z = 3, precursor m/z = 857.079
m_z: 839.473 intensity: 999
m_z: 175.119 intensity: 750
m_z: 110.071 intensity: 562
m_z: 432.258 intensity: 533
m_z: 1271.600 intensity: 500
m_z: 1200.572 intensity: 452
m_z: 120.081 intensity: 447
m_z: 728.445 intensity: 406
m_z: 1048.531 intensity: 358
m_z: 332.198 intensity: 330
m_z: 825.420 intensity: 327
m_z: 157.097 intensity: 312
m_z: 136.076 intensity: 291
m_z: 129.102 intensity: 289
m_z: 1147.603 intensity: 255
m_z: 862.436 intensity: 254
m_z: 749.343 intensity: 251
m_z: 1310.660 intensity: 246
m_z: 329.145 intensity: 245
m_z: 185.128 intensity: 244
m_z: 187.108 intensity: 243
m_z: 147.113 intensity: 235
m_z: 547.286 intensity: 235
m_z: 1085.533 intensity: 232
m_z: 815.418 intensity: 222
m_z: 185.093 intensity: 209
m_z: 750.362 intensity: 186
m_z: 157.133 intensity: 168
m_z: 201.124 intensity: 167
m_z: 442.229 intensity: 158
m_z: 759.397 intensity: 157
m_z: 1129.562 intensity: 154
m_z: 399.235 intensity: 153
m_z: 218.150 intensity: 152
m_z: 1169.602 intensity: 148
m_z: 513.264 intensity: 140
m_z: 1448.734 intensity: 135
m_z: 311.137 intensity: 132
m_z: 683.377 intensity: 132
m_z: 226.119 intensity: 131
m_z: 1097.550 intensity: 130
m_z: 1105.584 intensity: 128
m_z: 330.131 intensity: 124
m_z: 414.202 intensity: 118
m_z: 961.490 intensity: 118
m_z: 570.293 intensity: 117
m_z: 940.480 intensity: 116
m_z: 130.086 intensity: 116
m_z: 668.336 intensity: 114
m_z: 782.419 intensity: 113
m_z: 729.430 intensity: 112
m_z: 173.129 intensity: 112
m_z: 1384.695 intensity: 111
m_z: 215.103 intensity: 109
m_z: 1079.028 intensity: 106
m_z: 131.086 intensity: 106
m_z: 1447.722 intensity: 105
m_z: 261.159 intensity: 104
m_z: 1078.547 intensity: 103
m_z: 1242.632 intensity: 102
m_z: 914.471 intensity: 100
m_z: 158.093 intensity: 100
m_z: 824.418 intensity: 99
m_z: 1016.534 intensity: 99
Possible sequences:
  SPQTYM[Oxidation]DGLLHYVSVISDN[Deamidated]SGLR: 98%
PTMs: oxidation on M6 and deamidation on N19; Formula: C111H173N29O39S; Calculated mass: 2568.2166 Da; Matched intensity: 35%; Cleavages seen: 12 of 22; Protein's organism: Homo sapiens; Measured neutral mass: 2568.215 Da; Order not fixed by the main ion series: S1-P2, Q3-T4, Y5-L10, S17-D18, S20-L22
What each peak is: 175.119 y1+ | 432.258 y4+ | 547.286 y5+ | 749.343 y7+ | 862.436 y8+ | 961.490 y9+ | 1048.531 y10+ | 1147.603 y11+ | 1310.660 y12+ | 1447.722 y13+ | 185.093 b2+ | 414.202 b4+ | 158.093 y1-NH3+ | 914.471 y17-H2O++ | 157.097 a2+ | 110.071 H immonium | 136.076 Y immonium | 1448.734 y13+ M+1

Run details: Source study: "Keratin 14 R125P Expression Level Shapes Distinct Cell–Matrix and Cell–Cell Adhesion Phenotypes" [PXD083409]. The origin of the sample is Homo sapiens. Sample conditions: material: integrin adhesion complexes from keratinocytes; time: 72 h culture; extract: DTBP-crosslinked integrin adhesion complex isolation, in-gel trypsin digestion. For digestion, trypsin was used. These spectra were measured on Q Exactive HF.